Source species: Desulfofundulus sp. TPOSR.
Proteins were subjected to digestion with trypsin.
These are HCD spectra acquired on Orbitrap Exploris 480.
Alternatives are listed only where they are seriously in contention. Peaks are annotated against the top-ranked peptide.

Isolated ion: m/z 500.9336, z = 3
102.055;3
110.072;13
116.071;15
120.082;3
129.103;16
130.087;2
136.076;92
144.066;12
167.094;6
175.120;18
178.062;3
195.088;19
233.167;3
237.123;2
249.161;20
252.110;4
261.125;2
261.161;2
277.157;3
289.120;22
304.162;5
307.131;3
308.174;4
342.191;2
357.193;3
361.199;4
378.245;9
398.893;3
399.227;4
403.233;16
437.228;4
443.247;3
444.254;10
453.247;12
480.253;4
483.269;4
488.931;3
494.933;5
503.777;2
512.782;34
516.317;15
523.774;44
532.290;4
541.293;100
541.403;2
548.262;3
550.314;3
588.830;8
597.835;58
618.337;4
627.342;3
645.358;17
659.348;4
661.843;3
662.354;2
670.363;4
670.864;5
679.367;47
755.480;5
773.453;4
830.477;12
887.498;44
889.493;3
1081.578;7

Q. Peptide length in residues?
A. The peptide has 13 residues.

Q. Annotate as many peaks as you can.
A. 541.293 (y10++); 136.076 (imm(Y)); 597.835 (y11++); 679.367 (y12++); 887.498 (y8); 512.782 (y9++); 289.120 (b2-H2O); 249.161 (internal YI-CO); 195.088 (internal GH); 175.120 (y1); 645.358 (y5); 403.233 (y3); 516.317 (y4); 116.071 (a1); 110.072 (imm(H)); 453.247 (y12+++); 144.066 (b1); 830.477 (y7); 444.254 (y8++); 588.830 (y11-H2O++); 1081.578 (y10); 167.094 (internal GH-CO); 304.162 (y2); 494.933 (precursor-H2O+++); 670.864 (y12-H2O++ isotope); 670.363 (y12-H2O++); 399.227 (y11+++ isotope); 308.174 (internal IGH); 361.199 (y10+++); 532.290 (y10-H2O++); 773.453 (y6); 252.110 (internal GHG); 307.131 (b2); 398.893 (y11+++); 627.342 (y5-H2O); 277.157 (internal YI); 102.055 (imm(E)); 503.777 (y9-H2O++)

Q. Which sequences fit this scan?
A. [+42.0106]-TYIGHGGKEIVER - very strong